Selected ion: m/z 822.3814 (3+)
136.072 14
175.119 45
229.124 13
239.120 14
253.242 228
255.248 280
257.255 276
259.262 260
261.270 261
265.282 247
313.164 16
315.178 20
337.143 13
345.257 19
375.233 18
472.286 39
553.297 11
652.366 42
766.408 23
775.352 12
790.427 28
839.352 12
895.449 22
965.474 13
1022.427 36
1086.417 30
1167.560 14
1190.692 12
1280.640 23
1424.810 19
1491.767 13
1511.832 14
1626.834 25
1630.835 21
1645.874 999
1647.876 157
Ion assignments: y_1 +R (175.12), y_3 +TV (375.23), y_7 (839.35), y_9 +SC[+57.0215] (1086.42), b_2 +[+304.2071]-M[+15.9949]T (553.30), b_3 +V (652.37), b_4 +N (766.41), b_5 +E (895.45), b_8 +SGQ (1167.56), b_9 +L (1280.64), y_7-CH4SO (775.35)
Match: [+304.2071]-M[+15.9949]TVNESGQLVSC[+57.0215]SM[+15.9949]DDTVR 90%
Elemental formula: C91[13C]7H166N26[15N]2O39S3 | Calculated mass: 2464.1205 Da | Precursor error: +0.8 ppm | Cleavages seen: 10 of 18 | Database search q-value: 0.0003 | Neutral mass: 2464.122 Da | Stretches of unproven order: M1-T2, S6-Q8, S11-C12, S13-D16, T17-V18

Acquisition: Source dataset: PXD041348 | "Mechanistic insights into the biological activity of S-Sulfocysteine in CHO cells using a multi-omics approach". Sample from Cricetulus griseus. Sample conditions: run type: fraction series; strain: CHO-K1 GS; material: cells; extract: tryptic peptides, high pH reversed-phase fraction; fraction: fraction 2. For digestion, trypsin was used. The measurements were made on timsTOF Pro.